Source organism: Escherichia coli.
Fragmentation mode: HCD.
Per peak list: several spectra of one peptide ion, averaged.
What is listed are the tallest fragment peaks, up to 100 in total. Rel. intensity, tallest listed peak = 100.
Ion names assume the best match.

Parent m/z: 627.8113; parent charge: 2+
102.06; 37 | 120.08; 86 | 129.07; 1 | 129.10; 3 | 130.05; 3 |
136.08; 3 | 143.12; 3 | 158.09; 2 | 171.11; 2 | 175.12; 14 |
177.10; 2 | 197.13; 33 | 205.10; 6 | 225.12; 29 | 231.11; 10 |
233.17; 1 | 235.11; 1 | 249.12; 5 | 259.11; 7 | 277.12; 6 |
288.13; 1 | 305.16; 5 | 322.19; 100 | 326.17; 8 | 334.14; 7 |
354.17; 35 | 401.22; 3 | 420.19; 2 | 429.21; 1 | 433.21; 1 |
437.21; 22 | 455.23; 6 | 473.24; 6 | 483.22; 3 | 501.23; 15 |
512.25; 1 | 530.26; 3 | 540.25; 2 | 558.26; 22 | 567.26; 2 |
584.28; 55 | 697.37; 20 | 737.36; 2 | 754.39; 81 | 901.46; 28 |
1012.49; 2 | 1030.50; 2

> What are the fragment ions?
ion	m/z
Imm-E	102.06
Imm-F	120.08
GL-CO internal	143.12
y1-NH3	158.09
GL internal	171.11
y1	175.12
FG-CO internal	177.10
a2	197.13
FG internal	205.10
b2	225.12
EF-CO internal	249.12
EF-H2O internal	259.11
EF internal	277.12
y2-NH3	305.16
y2	322.19
a3	326.17
EFG internal	334.14
b3	354.17
y3-NH3	420.19
GLFD internal	433.21
y3	437.21
a4	473.24
b4-H2O	483.22
b4	501.23
a5	530.26
b5-H2O	540.25
b5	558.26
y4-NH3	567.26
y4	584.28
y5	697.37
y6-NH3	737.36
y6	754.39
y7	901.46
y8-H2O	1012.49
y8	1030.50

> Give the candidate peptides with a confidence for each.
Q(-17.03)LEFGLFDFR
Est. probability: 99%
Also possible: n/a